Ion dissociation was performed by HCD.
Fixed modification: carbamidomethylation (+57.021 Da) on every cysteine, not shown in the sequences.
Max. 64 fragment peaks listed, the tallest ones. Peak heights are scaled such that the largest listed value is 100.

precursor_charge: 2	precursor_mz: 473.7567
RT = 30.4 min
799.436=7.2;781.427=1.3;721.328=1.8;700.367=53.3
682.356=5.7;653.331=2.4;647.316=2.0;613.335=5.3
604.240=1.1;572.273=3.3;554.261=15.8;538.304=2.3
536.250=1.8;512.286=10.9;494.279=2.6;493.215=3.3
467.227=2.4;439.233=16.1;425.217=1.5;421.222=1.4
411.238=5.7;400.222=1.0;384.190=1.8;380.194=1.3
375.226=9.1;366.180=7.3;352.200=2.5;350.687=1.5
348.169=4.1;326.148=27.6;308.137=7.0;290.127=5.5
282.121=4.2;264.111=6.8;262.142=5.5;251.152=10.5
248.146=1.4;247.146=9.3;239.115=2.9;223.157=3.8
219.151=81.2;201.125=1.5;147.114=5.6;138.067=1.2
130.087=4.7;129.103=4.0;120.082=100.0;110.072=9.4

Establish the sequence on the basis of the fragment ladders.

Precursor: m/z 473.7567; charge: 2+; neutral mass: 945.499 Da.

y series from the C-terminal end, starting value H2O + H+ (19.018):
y1 147.114: +128.096 = K
y2 262.142: +115.028 = D
y3 375.226: +113.084 = L/I
y4 512.286: +137.060 = H
y5 613.335: +101.049 = T
y6 700.367: +87.032 = S
y7 799.436: +99.069 = V
Remaining mass between the last y ion and MH+: 147.07 = F

The spectrum is assigned to FVSTHLDK, calculated mass 945.492 Da. The masses do not tell L from I, so that choice is not read from the ladders.

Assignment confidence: 99%
Matched peaks:
147.114: y1
262.142: y2
375.226: y3
512.286: y4
613.335: y5
700.367: y6
350.687: y6++
799.436: y7
400.222: y7++
247.146: b2
129.103: y1-H2O
130.087: y1-NH3
494.279: y4-H2O
682.356: y6-H2O
781.427: y7-H2O
219.151: a2
223.157: internal-HL-CO
239.115: internal-TH
251.152: internal-HL
308.137: internal-STH-H2O
326.148: internal-STH
352.200: internal-THL
366.180: internal-HLD
425.217: internal-VSTH
439.233: internal-STHL
467.227: internal-THLD
110.072: immonium H
120.082: immonium F